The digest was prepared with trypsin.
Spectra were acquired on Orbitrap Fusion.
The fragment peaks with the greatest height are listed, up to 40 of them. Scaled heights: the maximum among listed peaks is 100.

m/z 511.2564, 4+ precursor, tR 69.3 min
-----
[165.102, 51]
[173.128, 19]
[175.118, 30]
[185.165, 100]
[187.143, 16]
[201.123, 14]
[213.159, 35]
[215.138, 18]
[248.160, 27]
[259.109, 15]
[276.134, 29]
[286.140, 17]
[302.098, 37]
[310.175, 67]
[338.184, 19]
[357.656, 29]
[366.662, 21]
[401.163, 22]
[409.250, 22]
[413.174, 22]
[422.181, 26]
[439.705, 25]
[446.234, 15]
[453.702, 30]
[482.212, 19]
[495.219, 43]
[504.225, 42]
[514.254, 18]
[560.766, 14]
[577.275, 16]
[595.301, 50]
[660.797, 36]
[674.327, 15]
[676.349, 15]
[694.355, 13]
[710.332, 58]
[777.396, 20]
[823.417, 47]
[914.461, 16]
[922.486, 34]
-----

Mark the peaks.
259.109: b2-NH3, 276.134: b2, 286.140: internal-IDG, 302.098: internal-DGE, 310.175: y2, 401.163: internal-DGEV, 453.702: b9²⁺, 495.219: b10-H2O²⁺, 504.225: b10²⁺, 560.766: b11²⁺, 595.301: y5, 710.332: y6, 823.417: y7, 922.486: y8

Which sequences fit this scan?
* FQGGHNAGHTLVIDGEVYK - 99%